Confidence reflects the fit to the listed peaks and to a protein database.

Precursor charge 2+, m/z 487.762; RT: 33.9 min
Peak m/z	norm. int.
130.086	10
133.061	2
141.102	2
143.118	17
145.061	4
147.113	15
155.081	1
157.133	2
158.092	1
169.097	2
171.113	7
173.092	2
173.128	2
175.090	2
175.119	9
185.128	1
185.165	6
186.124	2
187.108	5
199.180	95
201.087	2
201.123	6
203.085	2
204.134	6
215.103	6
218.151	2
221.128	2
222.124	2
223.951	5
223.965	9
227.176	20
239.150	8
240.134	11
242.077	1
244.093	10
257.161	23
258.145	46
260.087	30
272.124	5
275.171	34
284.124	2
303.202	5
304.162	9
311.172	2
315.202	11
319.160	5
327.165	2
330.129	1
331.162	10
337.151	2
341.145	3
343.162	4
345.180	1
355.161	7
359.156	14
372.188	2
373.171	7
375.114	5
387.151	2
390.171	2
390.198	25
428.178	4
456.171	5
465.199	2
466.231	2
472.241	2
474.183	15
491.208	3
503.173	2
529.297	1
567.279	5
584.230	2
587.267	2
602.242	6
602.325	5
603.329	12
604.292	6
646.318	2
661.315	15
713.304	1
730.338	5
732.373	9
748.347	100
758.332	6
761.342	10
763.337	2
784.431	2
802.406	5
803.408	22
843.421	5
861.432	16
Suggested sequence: LLSGDVDQK (confidence 99%)
Formula: C41H71N11O16 | Explained intensity: 65% | Protein match: Calreticulin (KK1_037460, A0A151RF02) | Taxon: Cajanus cajan | Residues whose order the peaks leave open: D5-V6
Ion assignments: [(147.113, "y1"), (275.171, "y2"), (390.198, "y3"), (604.292, "y5"), (661.315, "y6"), (331.162, "y6++"), (748.347, "y7"), (861.432, "y8"), (227.176, "b2"), (130.086, "y1-NH3"), (257.161, "y2-H2O"), (258.145, "y2-NH3"), (372.188, "y3-H2O"), (373.171, "y3-NH3"), (472.241, "y4-NH3"), (587.267, "y5-NH3"), (730.338, "y7-H2O"), (843.421, "y8-H2O"), (199.180, "a2"), (145.061, "int. SG"), (173.128, "int. LS-CO"), (187.108, "int. DV-CO"), (201.123, "int. LS"), (215.103, "int. DV"), (242.077, "int. SGD-H2O"), (244.093, "int. DQ"), (260.087, "int. SGD"), (272.124, "int. GDV"), (330.129, "int. DVD"), (343.162, "int. VDQ"), (359.156, "int. SGDV"), (387.151, "int. GDVD")]

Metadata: Biological source: Cajanus cajan. Recorded for this sample: material: leaf. Peptides were generated by digestion with trypsin. Note that the instrument was Q Exactive HF.